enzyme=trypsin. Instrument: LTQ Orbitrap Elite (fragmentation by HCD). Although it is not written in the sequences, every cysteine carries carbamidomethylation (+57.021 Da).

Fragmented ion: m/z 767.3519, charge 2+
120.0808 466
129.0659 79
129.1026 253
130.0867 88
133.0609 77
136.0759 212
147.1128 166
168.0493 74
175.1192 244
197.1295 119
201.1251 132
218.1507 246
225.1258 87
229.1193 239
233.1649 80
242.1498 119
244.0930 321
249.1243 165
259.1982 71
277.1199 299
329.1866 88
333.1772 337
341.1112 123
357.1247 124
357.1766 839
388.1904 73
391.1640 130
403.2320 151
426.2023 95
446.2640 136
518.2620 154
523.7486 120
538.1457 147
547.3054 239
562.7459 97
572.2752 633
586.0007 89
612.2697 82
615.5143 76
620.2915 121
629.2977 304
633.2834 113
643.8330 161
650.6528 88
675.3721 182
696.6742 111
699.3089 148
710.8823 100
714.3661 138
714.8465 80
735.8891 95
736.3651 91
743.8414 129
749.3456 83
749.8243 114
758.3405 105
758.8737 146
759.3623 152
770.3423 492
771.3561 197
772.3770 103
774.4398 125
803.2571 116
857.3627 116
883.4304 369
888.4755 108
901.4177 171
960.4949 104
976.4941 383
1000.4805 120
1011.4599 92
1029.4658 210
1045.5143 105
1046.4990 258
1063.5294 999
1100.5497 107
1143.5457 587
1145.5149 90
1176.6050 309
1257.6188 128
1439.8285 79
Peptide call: FENPYLHDDVER
Posterior probability: 99%
Also possible: none close
Monoisotopic mass: 1532.6896 Da
Error: -0.2 ppm
Share of listed intensity explained: 35%
Bond coverage: 9 of 11
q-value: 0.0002
Order not fixed by the main ion series: F1-E2, V10-E11
Labelled peaks: imm. F (120.08); imm. Y (136.08); y1 (175.12); a2 (249.12); b2 (277.12); b3 (391.16); y3 (403.23); y4 (518.26); y8²⁺ (523.75); y9²⁺ (572.28); y10-H2O²⁺ (620.29); y10²⁺ (629.30); y5 (633.28); parent-H2O²⁺ (758.34); y6 (770.34); y7 (883.43); b7 (901.42); y8-NH3 (1029.47); y8 (1046.50); y9 (1143.55)